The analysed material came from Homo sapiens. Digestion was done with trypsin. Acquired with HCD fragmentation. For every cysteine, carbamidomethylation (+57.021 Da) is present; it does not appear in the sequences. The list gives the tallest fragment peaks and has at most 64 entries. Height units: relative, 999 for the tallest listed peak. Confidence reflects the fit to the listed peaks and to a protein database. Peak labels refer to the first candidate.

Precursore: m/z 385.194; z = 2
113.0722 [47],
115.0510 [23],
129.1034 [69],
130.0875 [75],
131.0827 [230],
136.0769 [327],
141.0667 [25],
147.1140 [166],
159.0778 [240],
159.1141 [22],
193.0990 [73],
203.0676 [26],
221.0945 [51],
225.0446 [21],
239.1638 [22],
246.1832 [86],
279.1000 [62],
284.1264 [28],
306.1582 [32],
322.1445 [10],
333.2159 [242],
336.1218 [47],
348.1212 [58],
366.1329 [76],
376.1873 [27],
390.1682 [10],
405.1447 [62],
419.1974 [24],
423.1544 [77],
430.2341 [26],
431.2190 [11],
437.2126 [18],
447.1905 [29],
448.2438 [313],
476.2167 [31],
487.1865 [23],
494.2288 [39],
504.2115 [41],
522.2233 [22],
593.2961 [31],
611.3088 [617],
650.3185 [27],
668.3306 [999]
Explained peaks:
* 129.10 = y1-H2O
* 130.09 = y1-NH3
* 131.08 = a2
* 136.08 = immonium Y
* 141.07 = b2-H2O
* 147.11 = y1
* 159.08 = b2
* 193.10 = int(GY-CO)
* 203.07 = int(DS)
* 221.09 = int(GY)
* 246.18 = y2
* 279.10 = int(YD)
* 306.16 = y5++
* 322.14 = b3
* 333.22 = y3
* 336.12 = int(GYD)
* 348.12 = int(YDS-H2O)
* 366.13 = int(YDS)
* 376.19 = precursor-H2O++
* 423.15 = int(GYDS)
* 430.23 = y4-H2O
* 431.22 = y4-NH3
* 448.24 = y4
* 593.30 = y5-H2O
* 611.31 = y5
* 650.32 = y6-H2O
* 668.33 = y6
Sequence: TGYDSVK
Certainty: confident
Molecular formula: C33H52N8O13
Share of listed intensity explained: 90%
Bonds covered: 6 of 6
From protein: TBC1 domain family member 14 (TBC1D14, Q9P2M4)